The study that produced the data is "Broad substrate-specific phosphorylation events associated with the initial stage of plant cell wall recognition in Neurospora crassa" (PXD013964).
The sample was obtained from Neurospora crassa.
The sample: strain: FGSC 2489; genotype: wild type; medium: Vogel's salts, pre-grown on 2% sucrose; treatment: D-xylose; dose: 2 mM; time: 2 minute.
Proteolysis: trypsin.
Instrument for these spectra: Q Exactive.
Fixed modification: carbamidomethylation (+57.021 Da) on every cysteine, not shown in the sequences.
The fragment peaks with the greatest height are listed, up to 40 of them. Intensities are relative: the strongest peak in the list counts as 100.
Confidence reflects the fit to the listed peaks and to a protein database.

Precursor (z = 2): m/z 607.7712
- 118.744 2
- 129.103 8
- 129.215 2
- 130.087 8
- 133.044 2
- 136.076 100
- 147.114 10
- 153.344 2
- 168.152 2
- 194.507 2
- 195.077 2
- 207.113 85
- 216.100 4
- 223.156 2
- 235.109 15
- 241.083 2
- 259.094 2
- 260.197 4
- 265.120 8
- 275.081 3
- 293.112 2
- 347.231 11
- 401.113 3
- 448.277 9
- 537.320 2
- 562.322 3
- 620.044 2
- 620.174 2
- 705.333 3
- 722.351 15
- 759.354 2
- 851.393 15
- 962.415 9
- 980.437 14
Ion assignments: [(147.114, "y1 +K"), (260.197, "y2 +L"), (347.231, "y3 +S"), (448.277, "y4 +T"), (562.322, "y5 +N"), (722.351, "y6 +C"), (851.393, "y7 +E"), (980.437, "y8 +E"), (235.109, "b2 +AY"), (129.103, "y1-H2O"), (130.087, "y1-NH3"), (207.113, "a2"), (216.100, "internal NT"), (241.083, "internal EE-H2O"), (259.094, "internal EE"), (265.120, "internal YE-CO"), (275.081, "internal CN"), (293.112, "internal YE"), (133.044, "Imm-C(cam)"), (136.076, "Imm-Y")]
Ranking:
  AYEECNTSLK, probability 0.99
Modifications: only the fixed ones
Formula: C50H79N13O20S
Calculated mass: 1213.5285 Da
Precursor mass error: -0.5 ppm
Bonds covered: 8 of 9
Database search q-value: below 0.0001